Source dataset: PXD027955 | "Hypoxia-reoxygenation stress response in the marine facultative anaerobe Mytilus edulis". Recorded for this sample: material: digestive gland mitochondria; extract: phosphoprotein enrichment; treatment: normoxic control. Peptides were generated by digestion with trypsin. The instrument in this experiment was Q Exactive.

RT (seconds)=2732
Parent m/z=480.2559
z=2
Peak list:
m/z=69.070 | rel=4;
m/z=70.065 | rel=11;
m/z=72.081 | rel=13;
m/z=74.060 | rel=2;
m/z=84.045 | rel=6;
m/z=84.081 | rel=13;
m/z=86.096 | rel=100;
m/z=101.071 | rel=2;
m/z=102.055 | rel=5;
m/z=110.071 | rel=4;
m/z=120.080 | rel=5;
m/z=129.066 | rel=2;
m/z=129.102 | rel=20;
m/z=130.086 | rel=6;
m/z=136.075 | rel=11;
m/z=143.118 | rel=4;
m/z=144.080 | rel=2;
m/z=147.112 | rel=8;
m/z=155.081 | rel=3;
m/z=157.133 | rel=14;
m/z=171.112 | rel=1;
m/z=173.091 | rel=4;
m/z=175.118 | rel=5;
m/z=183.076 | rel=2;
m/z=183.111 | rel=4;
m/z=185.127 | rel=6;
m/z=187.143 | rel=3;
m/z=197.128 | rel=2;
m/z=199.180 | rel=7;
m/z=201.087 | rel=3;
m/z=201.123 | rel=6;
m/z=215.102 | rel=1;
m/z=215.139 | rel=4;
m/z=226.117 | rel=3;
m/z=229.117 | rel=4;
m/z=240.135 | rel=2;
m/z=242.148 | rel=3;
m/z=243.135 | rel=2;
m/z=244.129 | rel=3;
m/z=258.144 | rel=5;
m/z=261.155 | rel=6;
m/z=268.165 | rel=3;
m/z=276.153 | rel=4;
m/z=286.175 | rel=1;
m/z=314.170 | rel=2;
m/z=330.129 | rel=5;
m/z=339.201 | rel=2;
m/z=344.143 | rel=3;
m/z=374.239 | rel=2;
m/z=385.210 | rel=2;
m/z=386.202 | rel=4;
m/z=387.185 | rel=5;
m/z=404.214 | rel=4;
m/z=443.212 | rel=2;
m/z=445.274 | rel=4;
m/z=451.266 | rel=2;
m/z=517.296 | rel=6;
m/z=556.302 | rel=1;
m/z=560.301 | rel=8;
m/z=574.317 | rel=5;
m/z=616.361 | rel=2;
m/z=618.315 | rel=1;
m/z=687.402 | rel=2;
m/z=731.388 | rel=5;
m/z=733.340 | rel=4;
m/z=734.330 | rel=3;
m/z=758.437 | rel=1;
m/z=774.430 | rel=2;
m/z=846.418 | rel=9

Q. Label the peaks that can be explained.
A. 147.11: y1, 276.15: y2, 404.21: y3, 517.30: y4, 616.36: y5, 731.39: y6, 846.42: y7, 229.12: b2, 344.14: b3, 443.21: b4, 556.30: b5, 129.10: y1-H2O, 130.09: y1-NH3, 258.14: y2-H2O, 386.20: y3-H2O, 387.19: y3-NH3, 201.12: a2, 215.10: internal DV, 242.15: internal IQ, 330.13: internal DDV, 72.08: immonium V, 84.05: immonium E-H2O, 84.08: immonium K-NH3, 86.10: immonium L/I, 101.07: immonium Q, 102.06: immonium E

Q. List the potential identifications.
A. IDDVIQEK, almost certain, 99%

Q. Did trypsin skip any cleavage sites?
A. It has none.

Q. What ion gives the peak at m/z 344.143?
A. You are looking at b3 at m/z 344.143, which corresponds to the first 3 residues (IDD), charge 1+.

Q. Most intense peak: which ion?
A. Assignment for m/z 86.096: immonium L/I, i.e. the immonium ion of leucine or isoleucine.